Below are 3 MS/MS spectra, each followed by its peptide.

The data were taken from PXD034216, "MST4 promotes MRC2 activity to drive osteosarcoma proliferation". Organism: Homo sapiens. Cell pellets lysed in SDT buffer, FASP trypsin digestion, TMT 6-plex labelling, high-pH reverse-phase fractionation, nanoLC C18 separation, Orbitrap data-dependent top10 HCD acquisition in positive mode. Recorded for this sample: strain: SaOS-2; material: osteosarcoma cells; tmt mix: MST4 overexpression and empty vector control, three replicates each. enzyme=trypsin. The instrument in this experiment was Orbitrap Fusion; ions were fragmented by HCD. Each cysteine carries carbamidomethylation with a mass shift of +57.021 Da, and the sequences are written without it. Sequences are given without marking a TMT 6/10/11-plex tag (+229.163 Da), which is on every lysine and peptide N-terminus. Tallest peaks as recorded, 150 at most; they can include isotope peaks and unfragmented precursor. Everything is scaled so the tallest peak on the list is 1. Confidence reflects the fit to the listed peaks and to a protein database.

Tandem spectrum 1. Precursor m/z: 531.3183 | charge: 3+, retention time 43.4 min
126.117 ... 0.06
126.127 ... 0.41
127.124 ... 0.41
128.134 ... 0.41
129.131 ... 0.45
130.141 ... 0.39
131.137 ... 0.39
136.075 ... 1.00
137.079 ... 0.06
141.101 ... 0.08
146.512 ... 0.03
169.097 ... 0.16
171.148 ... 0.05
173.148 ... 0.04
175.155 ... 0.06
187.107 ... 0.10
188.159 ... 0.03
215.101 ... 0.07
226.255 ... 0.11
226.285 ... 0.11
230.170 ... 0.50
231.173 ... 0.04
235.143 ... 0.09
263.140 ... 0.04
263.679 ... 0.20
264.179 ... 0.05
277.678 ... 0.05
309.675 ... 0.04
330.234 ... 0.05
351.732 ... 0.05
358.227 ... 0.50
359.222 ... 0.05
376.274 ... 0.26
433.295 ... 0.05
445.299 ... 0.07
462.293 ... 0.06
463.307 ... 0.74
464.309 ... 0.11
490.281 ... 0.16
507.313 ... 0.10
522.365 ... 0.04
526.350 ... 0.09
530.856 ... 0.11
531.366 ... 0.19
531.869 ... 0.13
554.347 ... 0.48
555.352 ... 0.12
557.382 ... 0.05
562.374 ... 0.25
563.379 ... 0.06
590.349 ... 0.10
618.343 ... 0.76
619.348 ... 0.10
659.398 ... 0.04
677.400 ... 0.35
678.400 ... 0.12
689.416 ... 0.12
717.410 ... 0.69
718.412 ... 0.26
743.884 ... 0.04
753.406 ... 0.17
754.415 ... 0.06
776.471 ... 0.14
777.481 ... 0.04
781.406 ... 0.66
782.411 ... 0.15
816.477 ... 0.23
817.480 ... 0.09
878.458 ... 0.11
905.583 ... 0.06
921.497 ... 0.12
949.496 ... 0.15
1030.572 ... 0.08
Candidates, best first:
- QPVYVVDVSK 99%
Matched intensity: 68%
Bond coverage: 8 of 9
Protein match: NADH dehydrogenase [ubiquinone] 1 alpha subcomplex subunit 9, mitochondrial (NDUFA9, Q16795)
Order taken from the database: P2-V3
Ion assignments:
| m/z | ion |
|---|---|
| 376.27 | y1 |
| 463.31 | y2 |
| 562.37 | y3 |
| 677.40 | y4 |
| 776.47 | y5 |
| 358.23 | b1 |
| 554.35 | b3 |
| 717.41 | b4 |
| 816.48 | b5 |
| 1030.57 | b7 |
| 445.30 | y2-H2O |
| 330.23 | a1 |
| 526.35 | a3 |
| 689.42 | a4 |
| 169.10 | internal VS-H2O |
| 187.11 | internal VS |
| 215.10 | internal VD |
| 235.14 | internal VY-CO |
| 263.14 | internal VY |
| 136.08 | imm(Y) |
| 230.17 | whole tag |
| 126.12 | reporter |
| 126.13 | reporter |
| 127.12 | reporter |
| 128.13 | reporter |
| 129.13 | reporter |
| 130.14 | reporter |
| 131.14 | reporter |
| 137.08 | imm(Y) 13C |
| 231.17 | whole tag 13C |
| 464.31 | y2 13C |
| 555.35 | b3 13C |
| 563.38 | y3 13C |
| 678.40 | y4 13C |
| 718.41 | b4 13C |
| 777.48 | y5 13C |
| 817.48 | b5 13C |

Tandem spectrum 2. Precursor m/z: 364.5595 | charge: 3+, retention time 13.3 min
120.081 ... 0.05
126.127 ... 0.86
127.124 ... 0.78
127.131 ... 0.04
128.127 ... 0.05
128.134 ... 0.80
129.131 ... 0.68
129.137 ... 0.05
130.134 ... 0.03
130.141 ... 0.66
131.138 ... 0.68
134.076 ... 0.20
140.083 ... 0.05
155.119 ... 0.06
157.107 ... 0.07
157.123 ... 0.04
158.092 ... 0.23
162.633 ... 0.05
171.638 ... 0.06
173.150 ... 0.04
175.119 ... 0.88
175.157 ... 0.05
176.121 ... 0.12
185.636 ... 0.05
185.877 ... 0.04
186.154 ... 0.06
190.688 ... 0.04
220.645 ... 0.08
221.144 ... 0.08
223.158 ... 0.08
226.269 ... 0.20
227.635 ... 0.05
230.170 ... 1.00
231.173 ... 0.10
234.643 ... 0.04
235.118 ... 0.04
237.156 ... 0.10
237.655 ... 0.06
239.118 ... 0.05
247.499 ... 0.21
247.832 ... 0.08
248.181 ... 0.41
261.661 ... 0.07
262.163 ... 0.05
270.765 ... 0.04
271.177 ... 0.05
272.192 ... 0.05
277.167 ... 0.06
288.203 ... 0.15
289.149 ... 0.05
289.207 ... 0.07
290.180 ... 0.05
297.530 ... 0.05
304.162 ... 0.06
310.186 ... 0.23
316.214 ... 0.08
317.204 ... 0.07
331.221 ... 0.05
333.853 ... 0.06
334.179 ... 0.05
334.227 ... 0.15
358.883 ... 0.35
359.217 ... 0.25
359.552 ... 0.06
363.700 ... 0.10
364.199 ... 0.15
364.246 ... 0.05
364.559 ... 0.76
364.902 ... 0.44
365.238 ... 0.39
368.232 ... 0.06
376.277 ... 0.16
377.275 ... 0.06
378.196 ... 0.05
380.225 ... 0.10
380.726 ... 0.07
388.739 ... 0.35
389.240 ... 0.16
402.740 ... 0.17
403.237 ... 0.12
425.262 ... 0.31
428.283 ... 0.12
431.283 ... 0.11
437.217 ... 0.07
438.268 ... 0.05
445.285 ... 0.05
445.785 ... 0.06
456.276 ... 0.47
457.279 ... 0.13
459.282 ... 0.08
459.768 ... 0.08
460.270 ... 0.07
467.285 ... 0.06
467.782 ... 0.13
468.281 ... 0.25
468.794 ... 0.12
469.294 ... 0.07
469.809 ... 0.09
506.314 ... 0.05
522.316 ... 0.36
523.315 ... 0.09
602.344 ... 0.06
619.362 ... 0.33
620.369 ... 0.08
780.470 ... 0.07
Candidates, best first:
- SRPPHLR 99%
Matched intensity: 64%
Bond coverage: 6 of 6
Protein match: Inactive tyrosine-protein kinase 7 (PTK7, Q13308)
Order taken from the database: none
Ion assignments:
| m/z | ion |
|---|---|
| 175.12 | y1 |
| 288.20 | y2 |
| 425.26 | y3 |
| 522.32 | y4 |
| 261.66 | y4²⁺ |
| 619.36 | y5 |
| 310.19 | y5²⁺ |
| 317.20 | b1 |
| 237.16 | b2²⁺ |
| 402.74 | b5²⁺ |
| 459.28 | b6²⁺ |
| 157.11 | y1-H2O |
| 158.09 | y1-NH3 |
| 271.18 | y2-NH3 |
| 602.34 | y5-NH3 |
| 456.28 | b2-NH3 |
| 277.17 | b3-NH3²⁺ |
| 358.88 | p-NH3³⁺ |
| 364.56 | p³⁺ |
| 235.12 | internal PH |
| 230.17 | whole tag |
| 126.13 | reporter |
| 127.12 | reporter |
| 127.13 | reporter |
| 128.13 | reporter |
| 128.13 | reporter |
| 129.13 | reporter |
| 129.14 | reporter |
| 130.13 | reporter |
| 130.14 | reporter |
| 131.14 | reporter |
| 176.12 | y1 13C |
| 231.17 | whole tag 13C |
| 237.66 | b2²⁺ 13C |
| 262.16 | y4²⁺ 13C |
| 289.21 | y2 13C |
| 359.22 | p-NH3³⁺ 13C |
| 359.55 | p-NH3³⁺ 13C2 |
| 457.28 | b2-NH3 13C |
| 523.32 | y4 13C |
| 620.37 | y5 13C |

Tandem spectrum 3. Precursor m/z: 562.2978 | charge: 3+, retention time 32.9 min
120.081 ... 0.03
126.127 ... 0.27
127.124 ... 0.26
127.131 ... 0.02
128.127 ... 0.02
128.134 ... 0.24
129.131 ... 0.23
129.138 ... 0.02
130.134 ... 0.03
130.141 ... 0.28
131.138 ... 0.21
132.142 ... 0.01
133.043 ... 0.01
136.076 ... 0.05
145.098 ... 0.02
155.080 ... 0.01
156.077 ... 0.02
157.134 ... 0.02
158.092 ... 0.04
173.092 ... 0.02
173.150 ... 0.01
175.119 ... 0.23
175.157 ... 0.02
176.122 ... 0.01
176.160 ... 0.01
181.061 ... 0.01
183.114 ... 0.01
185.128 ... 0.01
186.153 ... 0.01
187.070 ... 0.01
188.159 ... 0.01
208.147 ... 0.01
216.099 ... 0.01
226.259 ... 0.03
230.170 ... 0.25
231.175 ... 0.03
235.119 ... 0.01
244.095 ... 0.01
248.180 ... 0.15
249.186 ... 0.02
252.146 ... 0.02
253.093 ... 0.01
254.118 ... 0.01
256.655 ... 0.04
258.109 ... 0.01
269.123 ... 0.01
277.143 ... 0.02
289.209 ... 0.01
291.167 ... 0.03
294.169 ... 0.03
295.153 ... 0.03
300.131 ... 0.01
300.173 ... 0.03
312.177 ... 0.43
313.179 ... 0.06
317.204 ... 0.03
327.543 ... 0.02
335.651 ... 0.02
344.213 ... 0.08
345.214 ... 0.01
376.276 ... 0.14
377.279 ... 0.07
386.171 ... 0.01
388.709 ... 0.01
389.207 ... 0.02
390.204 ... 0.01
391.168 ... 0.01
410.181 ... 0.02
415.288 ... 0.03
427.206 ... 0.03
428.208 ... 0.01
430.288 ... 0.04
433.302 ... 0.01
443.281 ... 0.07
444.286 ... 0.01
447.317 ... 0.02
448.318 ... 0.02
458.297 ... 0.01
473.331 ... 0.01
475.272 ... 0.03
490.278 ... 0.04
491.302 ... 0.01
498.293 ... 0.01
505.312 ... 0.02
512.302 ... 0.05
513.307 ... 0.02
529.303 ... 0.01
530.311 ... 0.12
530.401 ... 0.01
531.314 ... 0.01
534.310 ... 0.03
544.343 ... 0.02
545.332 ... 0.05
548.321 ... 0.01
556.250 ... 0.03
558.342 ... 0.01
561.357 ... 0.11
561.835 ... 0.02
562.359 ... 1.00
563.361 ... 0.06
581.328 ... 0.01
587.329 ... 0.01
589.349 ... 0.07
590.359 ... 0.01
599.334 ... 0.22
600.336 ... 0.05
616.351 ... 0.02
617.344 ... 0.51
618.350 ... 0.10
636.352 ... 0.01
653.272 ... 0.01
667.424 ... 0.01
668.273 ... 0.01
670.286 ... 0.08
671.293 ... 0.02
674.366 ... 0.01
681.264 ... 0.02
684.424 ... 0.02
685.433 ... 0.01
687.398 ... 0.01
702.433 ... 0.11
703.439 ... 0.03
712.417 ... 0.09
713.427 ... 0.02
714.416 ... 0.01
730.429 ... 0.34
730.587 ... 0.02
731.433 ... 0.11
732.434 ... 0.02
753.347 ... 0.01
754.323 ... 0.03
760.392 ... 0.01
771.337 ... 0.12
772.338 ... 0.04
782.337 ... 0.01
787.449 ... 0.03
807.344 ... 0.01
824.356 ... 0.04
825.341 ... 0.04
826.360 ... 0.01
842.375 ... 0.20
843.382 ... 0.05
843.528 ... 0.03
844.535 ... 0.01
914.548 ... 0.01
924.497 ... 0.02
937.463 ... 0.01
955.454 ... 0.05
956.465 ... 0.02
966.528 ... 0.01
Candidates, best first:
- NVSSLIATNEDHR 99%
Matched intensity: 66%
Bond coverage: 12 of 12
Protein match: Adenomatous polyposis coli protein (APC, P25054)
Order taken from the database: none
Ion assignments:
| m/z | ion |
|---|---|
| 175.12 | y1 |
| 312.18 | y2 |
| 427.21 | y3 |
| 556.25 | y4 |
| 670.29 | y5 |
| 335.65 | y5²⁺ |
| 771.34 | y6 |
| 386.17 | y6²⁺ |
| 842.38 | y7 |
| 955.45 | y8 |
| 344.21 | b1 |
| 443.28 | b2 |
| 530.31 | b3 |
| 617.34 | b4 |
| 730.43 | b5 |
| 914.55 | b7 |
| 158.09 | y1-NH3 |
| 294.17 | y2-H2O |
| 295.15 | y2-NH3 |
| 410.18 | y3-NH3 |
| 653.27 | y5-NH3 |
| 824.36 | y7-H2O |
| 825.34 | y7-NH3 |
| 512.30 | b3-H2O |
| 599.33 | b4-H2O |
| 712.42 | b5-H2O |
| 415.29 | a2 |
| 589.35 | a4 |
| 702.43 | a5 |
| 145.10 | internal AT-CO |
| 155.08 | internal AT-H2O |
| 157.13 | internal IA-CO |
| 173.09 | internal AT |
| 185.13 | internal IA |
| 216.10 | internal TN |
| 253.09 | internal DH |
| 230.17 | whole tag |
| 126.13 | reporter |
| 127.12 | reporter |
| 127.13 | reporter |
| 128.13 | reporter |
| 128.13 | reporter |
| 129.13 | reporter |
| 129.14 | reporter |
| 130.13 | reporter |
| 130.14 | reporter |
| 131.14 | reporter |
| 132.14 | reporter 13C |
| 176.12 | y1 13C |
| 231.18 | whole tag 13C |
| 313.18 | y2 13C |
| 345.21 | b1 13C |
| 428.21 | y3 13C |
| 444.29 | b2 13C |
| 513.31 | b3-H2O 13C |
| 531.31 | b3 13C |
| 600.34 | b4-H2O 13C |
| 618.35 | b4 13C |
| 671.29 | y5 13C |
| 703.44 | a5 13C |
| 731.43 | b5 13C |
| 732.43 | b5 13C2 |
| 772.34 | y6 13C |
| 843.38 | y7 13C |
| 956.47 | y8 13C |